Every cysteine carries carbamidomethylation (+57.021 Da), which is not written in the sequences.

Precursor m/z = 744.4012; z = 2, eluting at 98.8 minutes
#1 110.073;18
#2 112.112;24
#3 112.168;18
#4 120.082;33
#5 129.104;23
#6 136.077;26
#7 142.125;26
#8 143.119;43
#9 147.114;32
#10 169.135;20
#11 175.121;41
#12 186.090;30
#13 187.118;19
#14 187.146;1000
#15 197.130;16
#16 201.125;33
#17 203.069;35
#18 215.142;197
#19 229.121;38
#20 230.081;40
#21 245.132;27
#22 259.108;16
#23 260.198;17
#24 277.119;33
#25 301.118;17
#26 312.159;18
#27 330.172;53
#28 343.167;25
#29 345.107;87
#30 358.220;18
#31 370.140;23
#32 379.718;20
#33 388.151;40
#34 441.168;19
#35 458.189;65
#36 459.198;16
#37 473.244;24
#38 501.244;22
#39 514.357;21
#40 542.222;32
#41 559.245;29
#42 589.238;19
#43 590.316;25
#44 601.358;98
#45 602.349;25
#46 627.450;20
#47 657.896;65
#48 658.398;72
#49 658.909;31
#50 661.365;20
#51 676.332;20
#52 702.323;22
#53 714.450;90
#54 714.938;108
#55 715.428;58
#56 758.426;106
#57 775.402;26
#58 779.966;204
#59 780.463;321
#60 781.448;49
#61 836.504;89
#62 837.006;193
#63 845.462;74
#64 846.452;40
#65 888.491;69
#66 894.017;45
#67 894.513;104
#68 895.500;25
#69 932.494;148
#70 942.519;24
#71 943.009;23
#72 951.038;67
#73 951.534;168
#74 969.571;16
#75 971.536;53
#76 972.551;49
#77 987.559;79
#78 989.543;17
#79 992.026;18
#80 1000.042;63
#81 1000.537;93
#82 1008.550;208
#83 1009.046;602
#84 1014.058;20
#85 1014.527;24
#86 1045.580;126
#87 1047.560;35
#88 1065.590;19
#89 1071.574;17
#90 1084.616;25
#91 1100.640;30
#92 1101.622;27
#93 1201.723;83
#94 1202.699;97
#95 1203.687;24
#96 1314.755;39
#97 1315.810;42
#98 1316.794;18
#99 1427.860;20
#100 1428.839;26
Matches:
1) SDGQIVLVDDWIK (very likely, 90%)
Mass error: +14.2 ppm
Bonds covered: 8 of 12
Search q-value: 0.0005
From protein: ATP-dependent RNA helicase A (DHX9, Q08211)
Location: 1077-1089
Organism: Homo sapiens
Neutral mass: 1486.788 Da
Peptide ends: one end was not made by the enzyme
Fragment annotation:
mz,ion
129.10,y1-18
147.11,y1
203.07,b2
260.20,y2
370.14,b4-18
388.15,b4
501.24,b5
676.33,y5
775.40,y6
888.49,y7
987.56,y8
1100.64,y9

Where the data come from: This sample is of Homo sapiens origin. The protein sample was treated with trypsin for digestion. Instrument and fragmentation method: Q Exactive, HCD.